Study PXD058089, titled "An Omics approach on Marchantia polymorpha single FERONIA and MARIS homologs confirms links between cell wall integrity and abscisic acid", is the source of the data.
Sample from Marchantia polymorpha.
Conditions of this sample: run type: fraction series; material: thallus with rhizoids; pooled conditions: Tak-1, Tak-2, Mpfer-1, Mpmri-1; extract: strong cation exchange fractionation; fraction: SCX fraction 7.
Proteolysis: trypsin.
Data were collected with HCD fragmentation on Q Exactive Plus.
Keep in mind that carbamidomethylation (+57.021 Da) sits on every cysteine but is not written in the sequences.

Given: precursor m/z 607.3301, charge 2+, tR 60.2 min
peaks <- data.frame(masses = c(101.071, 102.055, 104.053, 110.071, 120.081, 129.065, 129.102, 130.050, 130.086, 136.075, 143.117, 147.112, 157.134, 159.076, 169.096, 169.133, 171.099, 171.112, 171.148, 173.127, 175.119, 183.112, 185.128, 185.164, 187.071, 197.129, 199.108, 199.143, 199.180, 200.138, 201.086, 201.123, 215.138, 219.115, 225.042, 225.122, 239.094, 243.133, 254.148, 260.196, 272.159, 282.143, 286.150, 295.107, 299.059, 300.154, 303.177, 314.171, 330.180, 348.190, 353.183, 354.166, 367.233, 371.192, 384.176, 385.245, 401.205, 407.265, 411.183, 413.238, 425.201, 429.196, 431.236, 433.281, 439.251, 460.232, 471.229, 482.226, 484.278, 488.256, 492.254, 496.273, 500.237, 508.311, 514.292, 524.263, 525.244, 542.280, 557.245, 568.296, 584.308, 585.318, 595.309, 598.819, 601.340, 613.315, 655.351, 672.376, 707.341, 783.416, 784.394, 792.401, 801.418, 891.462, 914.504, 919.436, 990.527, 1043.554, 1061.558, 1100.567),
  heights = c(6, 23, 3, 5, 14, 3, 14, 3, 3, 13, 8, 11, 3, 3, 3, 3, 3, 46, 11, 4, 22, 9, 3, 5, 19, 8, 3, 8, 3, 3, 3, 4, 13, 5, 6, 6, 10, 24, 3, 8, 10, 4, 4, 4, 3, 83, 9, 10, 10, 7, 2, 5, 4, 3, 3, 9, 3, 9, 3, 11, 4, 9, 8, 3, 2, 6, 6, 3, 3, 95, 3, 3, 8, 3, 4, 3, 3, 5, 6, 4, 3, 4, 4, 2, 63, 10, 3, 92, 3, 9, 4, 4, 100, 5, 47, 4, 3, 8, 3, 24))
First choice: LGELEALGQQR
Certainty: secure
Elemental formula: C51H88N16O18
Intensity explained: 73%
Residues the ladder does not order: none
Fragment matches: y7 = 801.42 | y4 = 488.26 | y6 = 672.38 | b3 = 300.15 | y5 = 601.34 | y8 = 914.50 | b2 = 171.11 | y10 = 1100.57 | int(EL) = 243.13 | imm E = 102.06 | y1 = 175.12 | int(GE) = 187.07 | int(EL-CO) = 215.14 | b4 = 413.24 | a3 = 272.16 | b6 = 613.32 | int(LEA) = 314.17 | b8 = 783.42 | int(GELE) = 429.20 | y2 = 303.18 | a4 = 385.25 | y3 = 431.24 | a2 = 143.12 | y9 = 1043.55 | imm Q = 101.07 | y4-NH3 = 471.23 | int(EL-H2O) = 225.12 | b5 = 542.28 | y7-NH3 = 784.39 | y2-NH3 = 286.15 | a6 = 585.32 | b6-H2O = 595.31 | b3-H2O = 282.14 | y6-NH3 = 655.35 | y5-NH3 = 584.31 | int(EA) = 201.09 | int(AL) = 185.13 | int(GE-CO) = 159.08 | int(EALG) = 371.19 | int(AL-CO) = 157.13 | parent-NH3(2+) = 598.82